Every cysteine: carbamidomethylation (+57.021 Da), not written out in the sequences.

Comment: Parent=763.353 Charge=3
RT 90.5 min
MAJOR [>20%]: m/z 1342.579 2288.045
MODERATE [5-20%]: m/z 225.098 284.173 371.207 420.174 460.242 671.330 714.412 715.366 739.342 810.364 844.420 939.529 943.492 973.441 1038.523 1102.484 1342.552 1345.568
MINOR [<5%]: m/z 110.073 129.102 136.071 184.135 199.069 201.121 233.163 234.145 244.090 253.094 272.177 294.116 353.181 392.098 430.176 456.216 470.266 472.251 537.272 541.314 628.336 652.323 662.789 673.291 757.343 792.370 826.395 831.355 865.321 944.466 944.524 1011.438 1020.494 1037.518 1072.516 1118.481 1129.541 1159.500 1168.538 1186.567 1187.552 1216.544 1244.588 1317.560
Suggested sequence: AATGVHDSAYEGGEVESSAVSHK
Chance of being right: 99%
Modifications: none
Elemental formula: C95H146N28O38
Theoretical neutral mass: 2287.0353 Da
Matched intensity: 52%
Bonds covered: 15 of 22
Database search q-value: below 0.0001
Residues the ladder does not order: A1-H6, D7-S8, H22-K23
Marked peaks: 284.17 = y2, 371.21 = y3, 470.27 = y4, 541.31 = y5, 628.34 = y6, 715.37 = y7, 844.42 = y8, 943.49 = y9, 472.25 = y9(2+), 1072.52 = y10, 1129.54 = y11, 1186.57 = y12, 537.27 = b6, 739.34 = b8, 810.36 = b9, 973.44 = b10, 1102.48 = b11, 1159.50 = b12, 1216.54 = b13, 1345.57 = b14, 673.29 = b14(2+), 129.10 = y1-H2O, 826.40 = y8-H2O, 1168.54 = y12-H2O, 792.37 = b9-H2O, 757.34 = prec-H2O(3+), 2288.05 = prec, 110.07 = imm H

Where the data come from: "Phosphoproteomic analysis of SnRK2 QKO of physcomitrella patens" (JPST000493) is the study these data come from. Sample conditions: organism: Physcomitrella patens. The sample was digested using trypsin. The experiment used TripleTOF 5600 as its mass spectrometer.